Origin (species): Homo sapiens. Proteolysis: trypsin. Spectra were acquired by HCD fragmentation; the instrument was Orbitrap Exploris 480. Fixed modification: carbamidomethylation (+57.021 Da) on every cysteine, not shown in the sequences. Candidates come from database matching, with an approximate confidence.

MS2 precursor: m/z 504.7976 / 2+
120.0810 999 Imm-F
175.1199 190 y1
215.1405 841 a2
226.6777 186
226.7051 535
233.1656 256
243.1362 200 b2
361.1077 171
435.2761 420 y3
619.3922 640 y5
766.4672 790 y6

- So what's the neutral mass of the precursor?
  1007.581 Da, calculated as (m/z − 1.00728) × 2.

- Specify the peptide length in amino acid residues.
  The peptide is 8 residues long.

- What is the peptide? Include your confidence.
  1. ELFLALFR (confidence 0.98)

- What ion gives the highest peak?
  m/z 120.0810 is labelled Imm-F, which refers to the immonium ion of phenylalanine.

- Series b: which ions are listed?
  b2.

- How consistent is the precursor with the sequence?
  Using the theoretical m/z of 504.7975, one obtains an error of +0.2 ppm.